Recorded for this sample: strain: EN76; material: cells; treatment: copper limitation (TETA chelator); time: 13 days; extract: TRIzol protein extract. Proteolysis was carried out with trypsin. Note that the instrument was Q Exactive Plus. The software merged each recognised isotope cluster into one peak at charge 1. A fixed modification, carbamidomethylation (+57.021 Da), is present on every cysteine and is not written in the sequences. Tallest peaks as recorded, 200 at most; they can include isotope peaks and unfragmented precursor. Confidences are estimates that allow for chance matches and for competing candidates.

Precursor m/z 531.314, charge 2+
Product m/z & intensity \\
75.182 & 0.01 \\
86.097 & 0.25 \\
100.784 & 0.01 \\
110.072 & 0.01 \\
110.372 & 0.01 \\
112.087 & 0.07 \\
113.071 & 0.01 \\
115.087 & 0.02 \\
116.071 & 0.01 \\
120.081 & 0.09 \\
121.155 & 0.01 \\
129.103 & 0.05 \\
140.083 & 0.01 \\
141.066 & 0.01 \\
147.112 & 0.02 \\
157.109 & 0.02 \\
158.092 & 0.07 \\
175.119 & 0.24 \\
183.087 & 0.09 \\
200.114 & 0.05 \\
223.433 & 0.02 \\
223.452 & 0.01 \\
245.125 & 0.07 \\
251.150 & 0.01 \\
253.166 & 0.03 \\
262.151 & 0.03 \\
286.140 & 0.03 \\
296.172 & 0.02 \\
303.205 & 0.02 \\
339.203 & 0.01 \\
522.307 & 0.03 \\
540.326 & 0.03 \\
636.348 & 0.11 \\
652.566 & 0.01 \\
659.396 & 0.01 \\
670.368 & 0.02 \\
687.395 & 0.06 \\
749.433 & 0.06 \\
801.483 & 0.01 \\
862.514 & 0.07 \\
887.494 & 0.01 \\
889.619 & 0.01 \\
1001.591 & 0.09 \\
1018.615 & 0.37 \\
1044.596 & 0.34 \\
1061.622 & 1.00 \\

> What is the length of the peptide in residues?
Residues: 8.

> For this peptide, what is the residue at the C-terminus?
It is arginine (R).

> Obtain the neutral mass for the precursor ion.
In daltons, 1060.613, from (m/z − 1.00728) × 2.

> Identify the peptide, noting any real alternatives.
(+43.01)-RLLNFLSR, 90%

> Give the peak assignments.
175.119 = y1, 262.151 = y2, 522.307 = y4, 636.348 = y5, 749.433 = y6, 862.514 = y7, 200.114 = b1, 540.326 = b4, 687.395 = b5, 157.109 = y1-H2O, 158.092 = y1-NH3, 245.125 = y2-NH3, 296.172 = b2-NH3, 670.368 = b5-NH3, 659.396 = a5, 1061.622 = precursor, 86.097 = imm(L/I), 112.087 = imm(R-NH3), 120.081 = imm(F)

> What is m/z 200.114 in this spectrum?
The ion b1 gives the peak at m/z 200.114; it corresponds to the first residue (R), charge 1+.

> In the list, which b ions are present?
b1, b4 and b5.

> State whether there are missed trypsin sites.
Missed after R1; count 1.